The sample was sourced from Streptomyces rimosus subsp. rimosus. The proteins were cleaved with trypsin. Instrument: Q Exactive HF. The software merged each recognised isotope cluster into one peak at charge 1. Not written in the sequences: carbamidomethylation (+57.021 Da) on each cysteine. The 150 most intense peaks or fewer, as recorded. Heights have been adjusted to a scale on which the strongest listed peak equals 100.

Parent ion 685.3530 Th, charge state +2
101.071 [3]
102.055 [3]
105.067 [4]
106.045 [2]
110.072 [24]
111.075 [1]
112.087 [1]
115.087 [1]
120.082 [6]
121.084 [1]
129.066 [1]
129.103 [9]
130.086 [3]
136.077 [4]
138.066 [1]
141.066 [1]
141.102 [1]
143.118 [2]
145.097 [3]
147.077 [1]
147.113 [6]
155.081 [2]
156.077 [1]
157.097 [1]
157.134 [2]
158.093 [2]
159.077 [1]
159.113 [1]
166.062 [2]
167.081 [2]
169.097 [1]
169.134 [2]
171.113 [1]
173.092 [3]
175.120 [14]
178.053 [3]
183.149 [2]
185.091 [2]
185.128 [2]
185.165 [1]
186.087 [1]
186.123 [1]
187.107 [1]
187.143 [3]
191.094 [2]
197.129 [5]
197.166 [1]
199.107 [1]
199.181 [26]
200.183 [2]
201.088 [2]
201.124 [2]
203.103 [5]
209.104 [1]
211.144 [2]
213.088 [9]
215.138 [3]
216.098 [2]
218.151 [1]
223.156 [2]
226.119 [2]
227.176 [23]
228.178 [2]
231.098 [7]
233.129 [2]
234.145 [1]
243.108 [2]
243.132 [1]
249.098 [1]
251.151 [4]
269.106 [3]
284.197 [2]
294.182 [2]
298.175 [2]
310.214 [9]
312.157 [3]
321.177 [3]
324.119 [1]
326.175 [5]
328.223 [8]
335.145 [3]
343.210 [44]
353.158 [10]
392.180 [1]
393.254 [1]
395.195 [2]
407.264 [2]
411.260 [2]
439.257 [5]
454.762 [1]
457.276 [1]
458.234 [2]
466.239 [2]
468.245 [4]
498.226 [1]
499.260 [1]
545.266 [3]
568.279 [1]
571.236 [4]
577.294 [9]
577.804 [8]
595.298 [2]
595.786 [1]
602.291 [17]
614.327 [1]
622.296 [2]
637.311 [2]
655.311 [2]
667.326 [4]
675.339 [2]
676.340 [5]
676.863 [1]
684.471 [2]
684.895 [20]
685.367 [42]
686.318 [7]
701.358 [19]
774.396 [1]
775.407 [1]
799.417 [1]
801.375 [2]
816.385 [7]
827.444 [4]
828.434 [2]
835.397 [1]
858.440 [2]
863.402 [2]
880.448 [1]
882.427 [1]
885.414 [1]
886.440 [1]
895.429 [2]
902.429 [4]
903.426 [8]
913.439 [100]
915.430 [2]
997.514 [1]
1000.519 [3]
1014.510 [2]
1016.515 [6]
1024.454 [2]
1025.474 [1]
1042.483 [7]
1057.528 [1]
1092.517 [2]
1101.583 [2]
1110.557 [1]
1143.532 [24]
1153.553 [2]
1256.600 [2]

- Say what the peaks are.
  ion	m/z
y1+	175.120
y3+	343.210
y4+	458.234
y5+	545.266
y6+	602.291
y7+	701.358
y8+	816.385
y9+	913.439
y10+	1042.483
y11+	1143.532
b2+	227.176
b3+	328.223
y1-NH3+	158.093
y9-H2O+	895.429
b3-H2O+	310.214
b4-H2O+	439.257
a2+	199.181
internal-VG-CO	129.103
internal-PA-CO	141.102
internal-VG	157.097
internal-PA	169.097
internal-PD-CO	185.091
internal-LT-CO	187.143
internal-LT-H2O	197.129
internal-TE-CO	203.103
internal-PD	213.088
internal-LT	215.138
internal-TE	231.098
internal-PDV	312.157
internal-PDVGSD	571.236
imm. E	102.055
imm. R-NH3	112.087
a2+ M+1	200.183
b2+ M+1	228.178

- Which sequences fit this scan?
  LLTEPDVGSDPAR (firm, 99%)